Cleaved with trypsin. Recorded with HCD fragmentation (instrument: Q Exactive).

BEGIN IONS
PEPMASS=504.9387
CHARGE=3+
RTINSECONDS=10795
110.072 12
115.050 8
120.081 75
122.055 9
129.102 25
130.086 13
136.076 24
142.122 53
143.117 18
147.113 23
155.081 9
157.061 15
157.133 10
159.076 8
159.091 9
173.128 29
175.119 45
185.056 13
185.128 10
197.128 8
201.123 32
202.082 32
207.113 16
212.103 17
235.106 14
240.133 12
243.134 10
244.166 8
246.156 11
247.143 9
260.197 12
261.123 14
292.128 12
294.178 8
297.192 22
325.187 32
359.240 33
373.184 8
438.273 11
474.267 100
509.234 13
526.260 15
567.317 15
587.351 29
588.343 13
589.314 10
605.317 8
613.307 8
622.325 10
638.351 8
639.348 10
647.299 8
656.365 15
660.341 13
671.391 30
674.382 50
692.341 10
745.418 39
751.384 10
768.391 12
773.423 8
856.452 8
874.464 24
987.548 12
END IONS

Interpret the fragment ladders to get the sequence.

In neutral form, the 3+ precursor at m/z 504.9387 has a mass of 1511.794 Da.

y series read C-terminus first; origin at water plus a proton (19.018):
y1 175.119: +156.101 = R
y2 246.156: +71.037 = A
y3 359.240: +113.084 = L/I
y4 474.267: +115.027 = D
y5 587.351: +113.084 = L/I
y6 674.382: +87.031 = S
y7 745.418: +71.036 = A
y8 874.464: +129.046 = E
y9 987.548: +113.084 = L/I
From the final y ion to the whole peptide (MH+): 525.25 = a gap that this step does not resolve

The b-ion series, read from the N-terminus, with a start of 1.007 (one proton):
b2 202.082: +201.075 = perhaps N + S (order unknown)
b? 526.260: +324.178 = a gap that this step does not resolve
b? 639.348: +113.088 = L/I
b? 768.391: +129.043 = E

From these steps alone: [201.075 Da][324.178 Da]LEASLDLAR. Read L as L or I.

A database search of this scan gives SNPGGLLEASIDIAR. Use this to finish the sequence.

201.075 Da is SN, whose residues add up to 201.075.
324.178 Da is PGGL, whose residues add up to 324.180.
The whole peptide comes to 1511.794 Da, against 1511.794 measured.

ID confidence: confident
Fragment ions:
  175.12 y1
  246.16 y2
  359.24 y3
  474.27 y4
  587.35 y5
  294.18 y5^2
  674.38 y6
  745.42 y7
  874.46 y8
  987.55 y9
  656.37 y13^2
  202.08 b2
  526.26 b6
  639.35 b7
  768.39 b8
  856.45 y8-18
  185.06 b2-17
  509.23 b6-17
  622.33 b7-17
  212.10 int. PGG
  325.19 int. PGGL
  438.27 int. PGGLL
  567.32 int. PGGLLE